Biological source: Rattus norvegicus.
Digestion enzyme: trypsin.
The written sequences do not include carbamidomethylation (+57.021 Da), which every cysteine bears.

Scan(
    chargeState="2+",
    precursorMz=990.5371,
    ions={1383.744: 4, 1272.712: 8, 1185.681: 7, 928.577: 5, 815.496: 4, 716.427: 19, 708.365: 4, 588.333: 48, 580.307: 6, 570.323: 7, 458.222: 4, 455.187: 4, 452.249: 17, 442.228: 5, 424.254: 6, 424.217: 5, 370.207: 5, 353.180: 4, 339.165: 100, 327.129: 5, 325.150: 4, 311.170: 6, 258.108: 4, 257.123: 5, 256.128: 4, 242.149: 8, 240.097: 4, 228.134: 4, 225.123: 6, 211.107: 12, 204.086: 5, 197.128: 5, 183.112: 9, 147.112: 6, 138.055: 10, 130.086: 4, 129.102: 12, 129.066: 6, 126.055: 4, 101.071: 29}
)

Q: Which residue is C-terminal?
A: Lysine, symbol K.

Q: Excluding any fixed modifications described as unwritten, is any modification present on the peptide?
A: Yes, the peptide bears cyclisation to pyroglutamate on the N-terminus.

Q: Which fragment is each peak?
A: b3 (339.165), y6 (588.333), Imm-Q (101.071), y7 (716.427), b4 (452.249), y1-H2O (129.102), b2 (211.107), a2 (183.112), internal QL (242.149), y13 (1272.712), y6-H2O (570.323), y12 (1185.681), y1 (147.112), a4 (424.254), a3 (311.170), internal GA (129.066), b5 (580.307), internal QQ (257.123), internal QLQ (370.207), y9 (928.577), internal PGTSV (442.228), y1-NH3 (130.086), internal VQ (228.134), y14-NH3 (1383.744), y8 (815.496), b6 (708.365), internal GAE-H2O (240.097), internal GAE (258.108), internal PGT (256.128)

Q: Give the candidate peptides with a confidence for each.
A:
  [Gln->pyro-Glu]-QVQLQQSGAELVKPGTSVK: confident

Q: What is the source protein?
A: Anti-F4/80 heavy chain variable region (A0A142BM03), residues 20 to 38; it is shared, with other genes numbering 1.

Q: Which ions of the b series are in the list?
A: b2, b3, b4, b5 and b6.